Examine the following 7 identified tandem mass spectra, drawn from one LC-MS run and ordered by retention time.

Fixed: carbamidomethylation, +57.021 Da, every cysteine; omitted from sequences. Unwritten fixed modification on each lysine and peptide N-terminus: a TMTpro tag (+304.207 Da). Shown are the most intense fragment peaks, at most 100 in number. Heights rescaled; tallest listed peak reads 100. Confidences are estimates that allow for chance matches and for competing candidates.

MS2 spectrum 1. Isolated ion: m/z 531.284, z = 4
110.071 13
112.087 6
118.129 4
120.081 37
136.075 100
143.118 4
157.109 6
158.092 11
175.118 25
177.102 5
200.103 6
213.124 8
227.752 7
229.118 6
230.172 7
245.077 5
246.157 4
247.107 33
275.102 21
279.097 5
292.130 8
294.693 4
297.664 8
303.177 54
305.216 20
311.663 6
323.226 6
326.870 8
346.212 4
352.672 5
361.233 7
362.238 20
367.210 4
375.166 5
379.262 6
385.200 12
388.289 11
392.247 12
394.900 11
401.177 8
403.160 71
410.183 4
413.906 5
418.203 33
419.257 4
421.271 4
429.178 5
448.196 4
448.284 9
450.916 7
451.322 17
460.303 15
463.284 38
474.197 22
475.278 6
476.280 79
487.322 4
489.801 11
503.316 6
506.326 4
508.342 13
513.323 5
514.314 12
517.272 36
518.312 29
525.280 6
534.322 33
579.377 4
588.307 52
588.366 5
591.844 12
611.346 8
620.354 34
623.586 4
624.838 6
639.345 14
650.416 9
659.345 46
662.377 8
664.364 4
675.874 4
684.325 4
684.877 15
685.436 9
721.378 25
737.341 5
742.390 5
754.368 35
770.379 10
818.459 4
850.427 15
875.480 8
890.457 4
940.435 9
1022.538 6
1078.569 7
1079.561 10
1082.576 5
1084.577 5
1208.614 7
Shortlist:
- GNYDEGFGHRPHK | 99%
Backbone bonds with an ion: 12 of 12
Species: Homo sapiens
Order not shown by the fragments: none
Annotated peaks: 136.075 [imm(Y)], 476.280 [b2], 120.081 [imm(F)], 754.368 [b4], 620.354 [y8^2], 518.312 [y6^2], 305.216 [intact tag], 362.238 [b1], 451.322 [y1], 684.877 [y9^2], 639.345 [b3], 110.071 [imm(H)], 591.844 [y7^2], 489.801 [y5^2], 394.900 [y7^3], 685.436 [y3], 940.435 [b6], 448.284 [a2], 611.346 [a3], 326.870 [y5^3], 112.087 [imm(R-NH3)], 737.341 [b4-NH3], 742.390 [y10^2], 413.906 [y8^3], 421.271 [y4^2], 675.874 [y9-H2O^2], 294.693 [y2^2]

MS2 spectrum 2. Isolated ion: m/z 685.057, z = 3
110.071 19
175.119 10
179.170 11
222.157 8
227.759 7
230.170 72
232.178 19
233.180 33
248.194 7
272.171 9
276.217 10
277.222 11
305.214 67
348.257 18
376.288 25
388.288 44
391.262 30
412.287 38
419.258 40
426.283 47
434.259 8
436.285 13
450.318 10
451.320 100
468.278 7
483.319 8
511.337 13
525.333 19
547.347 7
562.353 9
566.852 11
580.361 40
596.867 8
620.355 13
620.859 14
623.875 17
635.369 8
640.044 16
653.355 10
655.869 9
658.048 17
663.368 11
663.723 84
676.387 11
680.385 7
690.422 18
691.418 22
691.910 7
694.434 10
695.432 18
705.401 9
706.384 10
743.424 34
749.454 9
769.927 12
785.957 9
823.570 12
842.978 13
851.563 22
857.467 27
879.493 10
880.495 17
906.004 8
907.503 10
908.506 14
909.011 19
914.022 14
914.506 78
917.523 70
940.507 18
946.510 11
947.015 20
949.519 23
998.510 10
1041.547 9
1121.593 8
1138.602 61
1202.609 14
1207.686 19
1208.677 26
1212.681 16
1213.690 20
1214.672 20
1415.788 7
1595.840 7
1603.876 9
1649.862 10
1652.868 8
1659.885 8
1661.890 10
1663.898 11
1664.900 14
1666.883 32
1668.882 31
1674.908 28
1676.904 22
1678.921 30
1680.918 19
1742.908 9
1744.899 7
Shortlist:
- NKPTM[Oxidation]NYEK | 99%
Backbone bonds with an ion: 7 of 8
Species: Homo sapiens
Order not shown by the fragments: P3-T4
Annotated peaks: 451.320 [y1], 663.723 [precursor-CH4SO^3], 305.214 [intact tag], 1138.602 [y7-CH4SO], 426.283 [b2^2], 580.361 [y2], 419.258 [b1], 743.424 [y3], 391.262 [a1], 857.467 [y4], 851.563 [b2], 525.333 [b4^2], 940.507 [y5-CH4SO], 1202.609 [y7], 823.570 [a2], 655.869 [b6^2], 1041.547 [y6-CH4SO], 562.353 [y2-H2O]

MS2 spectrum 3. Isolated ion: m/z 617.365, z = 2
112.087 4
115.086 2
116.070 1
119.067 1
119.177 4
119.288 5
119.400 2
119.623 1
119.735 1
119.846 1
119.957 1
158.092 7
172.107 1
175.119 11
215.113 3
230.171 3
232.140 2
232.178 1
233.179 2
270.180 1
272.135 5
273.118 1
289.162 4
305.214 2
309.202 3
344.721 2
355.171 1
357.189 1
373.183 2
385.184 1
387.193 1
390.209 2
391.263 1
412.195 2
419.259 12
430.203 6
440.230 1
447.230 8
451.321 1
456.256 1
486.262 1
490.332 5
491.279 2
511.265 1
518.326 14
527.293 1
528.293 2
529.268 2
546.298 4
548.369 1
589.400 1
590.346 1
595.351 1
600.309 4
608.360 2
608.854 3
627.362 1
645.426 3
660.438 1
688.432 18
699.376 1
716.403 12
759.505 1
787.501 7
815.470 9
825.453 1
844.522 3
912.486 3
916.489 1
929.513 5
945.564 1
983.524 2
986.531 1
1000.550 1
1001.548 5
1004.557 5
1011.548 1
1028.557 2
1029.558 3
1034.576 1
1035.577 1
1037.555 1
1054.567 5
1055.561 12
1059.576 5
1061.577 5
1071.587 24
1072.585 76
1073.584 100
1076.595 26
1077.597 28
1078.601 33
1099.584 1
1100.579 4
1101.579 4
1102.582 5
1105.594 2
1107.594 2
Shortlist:
- NVVAVGTGGR | 99%
Backbone bonds with an ion: 8 of 9
Species: Homo sapiens
Order not shown by the fragments: V3-A4
Annotated peaks: 688.432 [b4], 518.326 [b2], 419.259 [b1], 716.403 [y8], 175.119 [y1], 815.470 [y9], 447.230 [y5], 787.501 [b5], 158.092 [y1-NH3], 430.203 [y5-NH3], 272.135 [y3-NH3], 490.332 [a2], 546.298 [y6], 112.087 [imm(R-NH3)], 289.162 [y3], 600.309 [y7-NH3], 608.854 [precursor-NH3^2], 215.113 [y2-NH3], 844.522 [b6], 390.209 [y4], 373.183 [y4-NH3], 529.268 [y6-NH3], 305.214 [intact tag], 528.293 [y6-H2O], 608.360 [precursor-H2O^2], 232.140 [y2], 391.263 [a1], 589.400 [a3], 699.376 [y8-NH3], 945.564 [b7], 660.438 [a4], 759.505 [a5], 273.118 [int(GTGG)], 270.180 [int(VVA)]

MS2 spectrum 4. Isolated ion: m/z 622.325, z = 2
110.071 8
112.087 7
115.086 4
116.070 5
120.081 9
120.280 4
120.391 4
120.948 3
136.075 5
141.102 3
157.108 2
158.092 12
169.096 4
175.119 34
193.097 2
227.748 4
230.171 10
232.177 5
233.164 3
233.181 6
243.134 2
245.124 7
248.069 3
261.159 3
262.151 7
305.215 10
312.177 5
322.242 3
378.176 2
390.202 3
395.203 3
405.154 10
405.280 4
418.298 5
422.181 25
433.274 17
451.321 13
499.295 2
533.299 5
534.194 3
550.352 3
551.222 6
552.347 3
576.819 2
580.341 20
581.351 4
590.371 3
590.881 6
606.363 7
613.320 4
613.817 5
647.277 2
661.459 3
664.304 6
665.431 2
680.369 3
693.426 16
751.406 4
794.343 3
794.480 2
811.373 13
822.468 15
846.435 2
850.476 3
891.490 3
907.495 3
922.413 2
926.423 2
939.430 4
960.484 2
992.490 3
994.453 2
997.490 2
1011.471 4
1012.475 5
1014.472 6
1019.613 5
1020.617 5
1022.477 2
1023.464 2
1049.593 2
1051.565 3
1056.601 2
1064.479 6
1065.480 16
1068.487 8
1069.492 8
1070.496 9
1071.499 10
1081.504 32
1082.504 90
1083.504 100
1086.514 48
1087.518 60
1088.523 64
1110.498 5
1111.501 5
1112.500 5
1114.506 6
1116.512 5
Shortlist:
- QFLECSR | 99%
Backbone bonds with an ion: 6 of 6
Species: Homo sapiens
Order not shown by the fragments: none
Annotated peaks: 175.119 [y1], 422.181 [y3], 580.341 [b2], 433.274 [b1], 693.426 [b3], 822.468 [b4], 811.373 [y6], 158.092 [y1-NH3], 405.154 [y3-NH3], 305.215 [intact tag], 120.081 [imm(F)], 245.124 [y2-NH3], 112.087 [imm(R-NH3)], 262.151 [y2], 664.304 [y5], 551.222 [y4], 613.817 [precursor-NH3^2], 405.280 [a1], 613.320 [precursor-H2O^2], 390.202 [int(FLE)], 534.194 [y4-NH3], 552.347 [a2], 794.343 [y6-NH3], 647.277 [y5-NH3], 665.431 [a3], 157.108 [y1-H2O]

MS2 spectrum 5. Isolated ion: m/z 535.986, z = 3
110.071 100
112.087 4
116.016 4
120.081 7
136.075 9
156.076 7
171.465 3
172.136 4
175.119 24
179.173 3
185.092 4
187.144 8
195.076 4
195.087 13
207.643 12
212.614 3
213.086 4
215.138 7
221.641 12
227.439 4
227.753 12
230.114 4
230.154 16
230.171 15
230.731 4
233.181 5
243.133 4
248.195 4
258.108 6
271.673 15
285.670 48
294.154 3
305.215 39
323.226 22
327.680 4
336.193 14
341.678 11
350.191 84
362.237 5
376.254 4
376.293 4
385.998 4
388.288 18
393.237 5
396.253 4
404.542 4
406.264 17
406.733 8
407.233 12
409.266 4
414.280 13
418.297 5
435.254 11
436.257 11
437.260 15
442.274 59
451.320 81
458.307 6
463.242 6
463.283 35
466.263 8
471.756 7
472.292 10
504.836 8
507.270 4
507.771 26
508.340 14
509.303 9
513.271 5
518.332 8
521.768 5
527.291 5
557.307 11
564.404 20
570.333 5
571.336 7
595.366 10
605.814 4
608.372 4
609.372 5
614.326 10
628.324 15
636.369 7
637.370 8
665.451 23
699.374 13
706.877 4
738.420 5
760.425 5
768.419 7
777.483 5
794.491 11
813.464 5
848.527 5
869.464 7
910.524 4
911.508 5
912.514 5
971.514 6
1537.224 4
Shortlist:
- HQELETLK | 99%
Backbone bonds with an ion: 7 of 7
Species: Homo sapiens
Order not shown by the fragments: none
Annotated peaks: 110.071 [imm(H)], 350.191 [b3^2], 451.320 [y1], 442.274 [b1], 285.670 [b2^2], 305.215 [intact tag], 665.451 [y3], 564.404 [y2], 414.280 [a1], 699.374 [b3], 221.641 [b1^2], 341.678 [b3-NH3^2], 794.491 [y4], 187.144 [int(TL-CO)], 406.733 [b4^2], 215.138 [int(TL)], 258.108 [int(QE)], 570.333 [b2], 243.133 [int(EL)], 230.114 [int(QE-CO)]

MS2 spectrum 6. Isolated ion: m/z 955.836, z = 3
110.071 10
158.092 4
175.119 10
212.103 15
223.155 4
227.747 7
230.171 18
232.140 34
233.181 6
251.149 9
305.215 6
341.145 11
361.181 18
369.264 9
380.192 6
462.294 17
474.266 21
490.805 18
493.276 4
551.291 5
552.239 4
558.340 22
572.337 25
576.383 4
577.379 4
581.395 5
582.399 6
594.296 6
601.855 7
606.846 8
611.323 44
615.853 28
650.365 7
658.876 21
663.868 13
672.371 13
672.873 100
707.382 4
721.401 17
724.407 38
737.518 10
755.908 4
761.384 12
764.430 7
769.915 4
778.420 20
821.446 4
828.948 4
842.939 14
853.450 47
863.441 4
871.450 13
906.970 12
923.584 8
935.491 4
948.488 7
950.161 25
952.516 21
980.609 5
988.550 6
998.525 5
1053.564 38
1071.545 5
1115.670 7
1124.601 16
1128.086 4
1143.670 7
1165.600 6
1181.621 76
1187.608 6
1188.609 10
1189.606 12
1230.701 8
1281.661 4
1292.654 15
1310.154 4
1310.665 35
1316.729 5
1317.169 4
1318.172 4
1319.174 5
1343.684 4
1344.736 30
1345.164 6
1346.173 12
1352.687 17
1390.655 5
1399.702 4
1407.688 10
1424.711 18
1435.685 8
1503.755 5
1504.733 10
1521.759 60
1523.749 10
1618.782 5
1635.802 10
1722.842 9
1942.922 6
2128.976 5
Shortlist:
- KGEGYSNPNEGATVEIHLEGR | 99%
Backbone bonds with an ion: 19 of 20
Species: Homo sapiens
Order not shown by the fragments: G2-E3
Annotated peaks: 672.873 [b7^2], 1181.621 [y11], 1521.759 [y14], 853.450 [y7], 611.323 [y5], 1053.564 [y9], 724.407 [y6], 1310.665 [y12], 232.140 [y2], 1344.736 [b7], 615.853 [b6^2], 950.161 [precursor-NH3^3], 572.337 [b5^2], 474.266 [y4], 952.516 [y8], 778.420 [b9^2], 1424.711 [y13], 490.805 [b4^2], 361.181 [y3], 462.294 [b3^2], 721.401 [b8^2], 1124.601 [y10], 212.103 [int(NP)], 1292.654 [y12-H2O], 842.939 [b10^2], 663.868 [b7-H2O^2], 871.450 [b11^2], 906.970 [b12^2], 761.384 [y14^2], 341.145 [int(PNE)], 737.518 [b1], 110.071 [imm(H)], 1504.733 [y14-NH3], 175.119 [y1], 1407.688 [y13-NH3], 1635.802 [y15], 369.264 [b1^2], 1722.842 [y16], 251.149 [int(IH)], 1230.701 [b6], 923.584 [b3], 606.846 [b6-H2O^2], 1115.670 [a5], 1143.670 [b5], 948.488 [b13-H2O^2], 594.296 [y5-NH3], 380.192 [int(EIH)], 1942.922 [y18], 305.215 [intact tag], 1187.608 [b17-H2O^2], 1071.545 [b15^2], 2128.976 [y20], 1503.755 [y14-H2O], 1618.782 [y15-NH3], 998.525 [b14-NH3^2], 980.609 [b4], 493.276 [int(EIHL)], 1128.086 [b16^2], 707.382 [y6-NH3], 935.491 [y8-NH3], 158.092 [y1-NH3], 223.155 [int(IH-CO)], 769.915 [b9-NH3^2]

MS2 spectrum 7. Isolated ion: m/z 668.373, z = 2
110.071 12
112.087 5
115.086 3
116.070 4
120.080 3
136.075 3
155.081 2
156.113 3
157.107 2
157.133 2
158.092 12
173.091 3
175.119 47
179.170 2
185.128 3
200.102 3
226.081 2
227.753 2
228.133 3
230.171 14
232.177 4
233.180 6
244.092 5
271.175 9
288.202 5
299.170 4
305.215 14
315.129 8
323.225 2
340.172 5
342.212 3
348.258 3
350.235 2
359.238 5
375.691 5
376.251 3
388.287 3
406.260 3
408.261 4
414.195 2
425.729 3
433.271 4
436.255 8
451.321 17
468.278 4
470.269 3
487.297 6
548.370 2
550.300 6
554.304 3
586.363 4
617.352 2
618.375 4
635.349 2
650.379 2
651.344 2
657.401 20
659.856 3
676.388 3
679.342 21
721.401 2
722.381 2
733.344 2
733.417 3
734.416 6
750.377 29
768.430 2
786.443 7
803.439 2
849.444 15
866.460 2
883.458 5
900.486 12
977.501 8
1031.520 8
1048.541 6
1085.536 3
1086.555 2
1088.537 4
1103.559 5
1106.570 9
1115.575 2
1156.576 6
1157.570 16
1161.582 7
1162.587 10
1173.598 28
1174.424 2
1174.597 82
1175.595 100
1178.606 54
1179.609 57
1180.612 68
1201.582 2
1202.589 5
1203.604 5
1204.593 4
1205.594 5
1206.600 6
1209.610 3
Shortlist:
- MNEAVQALR | 99%
Backbone bonds with an ion: 8 of 8
Species: Homo sapiens
Order not shown by the fragments: none
Annotated peaks: 175.119 [y1], 750.377 [b4], 679.342 [b3], 657.401 [y6], 849.444 [b5], 305.215 [intact tag], 900.486 [y8], 158.092 [y1-NH3], 271.175 [y2-NH3], 315.129 [int(NEA)], 436.255 [b1], 977.501 [b6], 1031.520 [b7-NH3], 786.443 [y7], 1048.541 [b7], 550.300 [b2], 487.297 [y4], 112.087 [imm(R-NH3)], 288.202 [y2], 359.238 [y3], 883.458 [y8-NH3], 586.363 [y5], 299.170 [int(AVQ)], 408.261 [a1], 470.269 [y4-NH3], 342.212 [y3-NH3], 659.856 [precursor-NH3^2], 722.381 [a4], 768.430 [y7-H2O], 733.344 [b4-NH3], 651.344 [a3], 157.107 [y1-H2O], 414.195 [int(NEAV)]

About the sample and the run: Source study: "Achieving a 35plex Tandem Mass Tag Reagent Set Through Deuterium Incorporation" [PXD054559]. Source species: Homo sapiens. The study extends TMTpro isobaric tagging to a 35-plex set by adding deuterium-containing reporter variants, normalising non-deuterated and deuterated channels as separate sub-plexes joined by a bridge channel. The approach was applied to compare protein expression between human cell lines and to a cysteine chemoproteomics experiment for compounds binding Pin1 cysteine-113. Digested with trypsin. Fragmentation was carried out by HCD.